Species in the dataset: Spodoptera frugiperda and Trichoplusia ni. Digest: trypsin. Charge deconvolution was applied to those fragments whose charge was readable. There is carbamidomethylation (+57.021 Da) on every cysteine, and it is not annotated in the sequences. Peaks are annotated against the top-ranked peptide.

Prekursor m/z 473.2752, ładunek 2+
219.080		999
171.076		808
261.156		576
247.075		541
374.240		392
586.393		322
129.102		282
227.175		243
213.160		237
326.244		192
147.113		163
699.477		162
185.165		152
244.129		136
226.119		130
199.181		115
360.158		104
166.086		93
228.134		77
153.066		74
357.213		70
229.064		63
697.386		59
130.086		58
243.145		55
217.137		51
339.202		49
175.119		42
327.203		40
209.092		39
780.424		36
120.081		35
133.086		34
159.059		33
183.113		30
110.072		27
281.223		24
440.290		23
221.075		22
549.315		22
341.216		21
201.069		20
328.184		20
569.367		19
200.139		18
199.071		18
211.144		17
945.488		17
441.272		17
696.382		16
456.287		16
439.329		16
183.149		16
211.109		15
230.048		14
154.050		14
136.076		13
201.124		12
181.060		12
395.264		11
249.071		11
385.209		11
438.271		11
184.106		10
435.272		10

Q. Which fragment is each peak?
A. y1 at 147.113, y2 at 261.156, y3 at 374.240, y5 at 586.393, y6 at 699.477, b2 at 247.075, b3 at 360.158, y1-H2O at 129.102, y1-NH3 at 130.086, y2-H2O at 243.145, y2-NH3 at 244.129, y3-NH3 at 357.213, y5-NH3 at 569.367, b2-H2O at 229.064, a2 at 219.080, internal LV-CO at 185.165, internal IL-CO at 199.181, internal LN-CO at 200.139, internal LV at 213.160, internal IL at 227.175, internal LN at 228.134, internal ILV at 326.244, internal VLN at 327.203, internal ILVL at 439.329, internal LVLN at 440.290

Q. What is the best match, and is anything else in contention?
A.
#1 DMILVLNK: high

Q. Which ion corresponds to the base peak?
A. It is a2 at m/z 219.080: the first 2 residues (DM), charge 1+, minus CO.

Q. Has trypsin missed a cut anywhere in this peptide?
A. No site was missed.

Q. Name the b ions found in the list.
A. b2 and b3.